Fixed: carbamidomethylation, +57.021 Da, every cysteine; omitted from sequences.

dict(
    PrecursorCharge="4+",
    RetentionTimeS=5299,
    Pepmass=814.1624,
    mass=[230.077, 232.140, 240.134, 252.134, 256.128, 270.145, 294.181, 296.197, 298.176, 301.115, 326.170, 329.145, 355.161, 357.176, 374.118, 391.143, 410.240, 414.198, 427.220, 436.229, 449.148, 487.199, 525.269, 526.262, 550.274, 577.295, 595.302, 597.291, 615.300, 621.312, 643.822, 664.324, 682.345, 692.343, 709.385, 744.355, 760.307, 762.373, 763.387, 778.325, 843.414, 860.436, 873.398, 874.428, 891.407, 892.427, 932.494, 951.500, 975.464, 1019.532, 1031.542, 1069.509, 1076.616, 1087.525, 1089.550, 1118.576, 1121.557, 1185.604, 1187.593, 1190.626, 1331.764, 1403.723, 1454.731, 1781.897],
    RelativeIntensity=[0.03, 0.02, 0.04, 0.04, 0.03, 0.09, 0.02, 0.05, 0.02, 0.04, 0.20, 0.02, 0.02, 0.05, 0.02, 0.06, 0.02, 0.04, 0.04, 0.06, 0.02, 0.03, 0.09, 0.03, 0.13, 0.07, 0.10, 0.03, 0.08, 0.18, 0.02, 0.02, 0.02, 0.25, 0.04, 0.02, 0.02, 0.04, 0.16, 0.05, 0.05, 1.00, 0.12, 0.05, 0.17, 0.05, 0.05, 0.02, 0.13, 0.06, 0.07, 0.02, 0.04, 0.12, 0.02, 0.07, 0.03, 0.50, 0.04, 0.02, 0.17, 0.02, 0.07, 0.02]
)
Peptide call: EFKDEEIPVVNDAILSPATPLDPAAANGFGR (90%)
Chemical formula: C145H225N37O48
Calculated monoisotopic mass: 3252.6303 Da
Precursor mass error: -3.0 ppm
Cleavages seen: 14 of 30
Source protein: TATA-binding protein-associated factor mot1 (SMACR_02000, A0A8S8ZLZ6)
Residues: 166-196
Neutral mass: 3252.620 Da
Residues whose order the peaks leave open: E1-E6, P8-V9, V10-S16, P17-A18, P20-L21, G28-F29, G30-R31
Explained peaks:
y9 860.436
y12 1185.604
y7 692.343
internal-PLD 326.170
y6 621.312
b7 891.407
y8 763.387
y10 975.464
y5 550.274
b7-H2O 873.398
b9 1087.525
internal-PAT 270.145
internal-PVVND 525.269
y15 1454.731
y4 436.229
b6 778.325
internal-SPAT 357.176
internal-PVV 296.197
y9-NH3 843.414
internal-NDA 301.115
y16-H2O^2+ 762.373
internal-NDAI 414.198
internal-PAT-H2O 252.134
internal-TPLD 427.220
internal-PAA 240.134
internal-SPA 256.128
internal-ND 230.077
internal-DEEI 487.199
internal-VND 329.145
internal-DPAA 355.161
y13^2+ 643.822
b9-H2O 1069.509
internal-DEE 374.118
internal-PVVN 410.240
b16-H2O 1781.897
b6-H2O 760.307
internal-LSP 298.176
y2 232.140

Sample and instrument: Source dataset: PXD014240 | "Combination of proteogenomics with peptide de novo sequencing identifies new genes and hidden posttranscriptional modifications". The sample was prepared from Sordaria macrospora. Experimental condition: strain: R19027 (wild type); genotype: wild type; genome: PRJNA391581; material: mycelium; time: 7 days; medium: BMM liquid medium; method: trypsin digestion, pH 8. Cleaved with trypsin.